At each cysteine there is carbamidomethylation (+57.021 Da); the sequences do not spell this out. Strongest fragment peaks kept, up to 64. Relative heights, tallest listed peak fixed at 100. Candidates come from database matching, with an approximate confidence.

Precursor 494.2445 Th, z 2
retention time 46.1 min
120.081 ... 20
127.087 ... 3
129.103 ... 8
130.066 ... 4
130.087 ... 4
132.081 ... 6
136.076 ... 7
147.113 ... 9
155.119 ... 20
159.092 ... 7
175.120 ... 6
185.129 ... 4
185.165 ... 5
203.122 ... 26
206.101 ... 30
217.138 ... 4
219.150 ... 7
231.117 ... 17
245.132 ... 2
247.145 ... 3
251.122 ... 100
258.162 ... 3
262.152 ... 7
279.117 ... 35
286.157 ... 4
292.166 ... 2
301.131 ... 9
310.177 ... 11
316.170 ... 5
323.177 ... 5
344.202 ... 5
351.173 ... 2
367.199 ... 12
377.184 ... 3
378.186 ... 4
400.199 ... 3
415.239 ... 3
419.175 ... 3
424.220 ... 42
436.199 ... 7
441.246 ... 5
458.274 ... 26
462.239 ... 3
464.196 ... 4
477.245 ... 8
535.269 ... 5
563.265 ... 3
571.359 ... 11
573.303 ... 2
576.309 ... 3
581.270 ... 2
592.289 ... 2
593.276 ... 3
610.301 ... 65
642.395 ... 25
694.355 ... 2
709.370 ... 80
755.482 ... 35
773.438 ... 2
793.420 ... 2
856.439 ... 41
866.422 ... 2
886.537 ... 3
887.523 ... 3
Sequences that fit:
  MFVWGGYK (prob. 99%)
Modified residues: none
Elemental formula: C49H66N10O10S
Mass error: +6.1 ppm
Matched intensity: 61%
Protein's organism: Homo sapiens
Order not shown by the fragments: none
Explained peaks: 147.113: y1, 310.177: y2, 367.199: y3, 424.220: y4, 610.301: y5, 709.370: y6, 856.439: y7, 279.117: b2, 378.186: b3, 129.103: y1-H2O, 130.087: y1-NH3, 292.166: y2-H2O, 593.276: y5-NH3, 251.122: a2, 219.150: int(FV-CO), 247.145: int(FV), 258.162: int(VW-CO), 286.157: int(VW), 301.131: int(WGG), 400.199: int(VWGG), 464.196: int(WGGY), 120.081: imm F, 136.076: imm Y, 159.092: imm W
Looks chimeric with: VMLALPSVR (2+), giving 175.120: y1, 231.117: b2, 344.202: b3, 415.239: b4, 458.274: y4, 571.359: y5, 642.395: y6, 755.482: y7

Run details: Species of origin: Homo sapiens. Frag. method: HCD.